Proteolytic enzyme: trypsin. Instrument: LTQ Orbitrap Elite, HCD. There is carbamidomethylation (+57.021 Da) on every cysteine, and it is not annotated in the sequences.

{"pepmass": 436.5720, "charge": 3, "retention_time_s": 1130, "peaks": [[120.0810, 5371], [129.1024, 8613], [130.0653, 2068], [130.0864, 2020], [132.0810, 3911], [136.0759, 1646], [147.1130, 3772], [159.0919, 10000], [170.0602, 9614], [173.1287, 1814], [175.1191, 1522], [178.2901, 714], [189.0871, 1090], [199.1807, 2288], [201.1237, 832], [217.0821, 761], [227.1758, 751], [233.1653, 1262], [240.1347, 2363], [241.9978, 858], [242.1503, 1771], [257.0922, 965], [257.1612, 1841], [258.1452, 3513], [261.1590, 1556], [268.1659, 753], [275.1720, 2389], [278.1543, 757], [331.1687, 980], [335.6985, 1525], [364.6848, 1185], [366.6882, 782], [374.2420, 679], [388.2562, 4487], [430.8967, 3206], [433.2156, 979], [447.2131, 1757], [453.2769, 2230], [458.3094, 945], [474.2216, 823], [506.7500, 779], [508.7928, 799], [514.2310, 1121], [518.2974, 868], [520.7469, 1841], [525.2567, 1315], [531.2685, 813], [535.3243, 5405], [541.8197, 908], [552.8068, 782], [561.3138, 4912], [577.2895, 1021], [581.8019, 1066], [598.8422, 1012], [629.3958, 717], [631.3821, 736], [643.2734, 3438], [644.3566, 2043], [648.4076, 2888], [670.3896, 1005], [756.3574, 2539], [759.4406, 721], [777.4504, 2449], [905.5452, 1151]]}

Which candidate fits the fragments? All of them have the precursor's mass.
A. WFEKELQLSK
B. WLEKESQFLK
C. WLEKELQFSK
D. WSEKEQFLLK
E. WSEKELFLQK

Result: E, WSEKELFLQK. b and y ions with a match: 2 for A, 4 for B, 2 for C, 6 for D and 10 for E.

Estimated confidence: firm, 99%
Assigned peaks:
159.0919 immonium W
129.1024 y1-H2O
535.3243 y4
120.0810 immonium F
561.3138 y9++
388.2562 y3
147.1130 y1
258.1452 y2-NH3
643.2734 b5-NH3
430.8967 parent-NH3+++
648.4076 y5
756.3574 b6-NH3
777.4504 y6
275.1720 y2
453.2769 y7++
130.0864 y1-NH3
257.1612 y2-H2O
242.1503 int LQ
261.1590 int LF
233.1653 int LF-CO
905.5452 y7
514.2310 b4-NH3
189.0871 int SE-CO
518.2974 y4-NH3
474.2216 int SEKE
508.7928 y8-H2O++
552.8068 y9-NH3++
217.0821 int SE
268.1659 y4++
631.3821 y5-NH3
759.4406 y6-H2O
374.2420 int LFL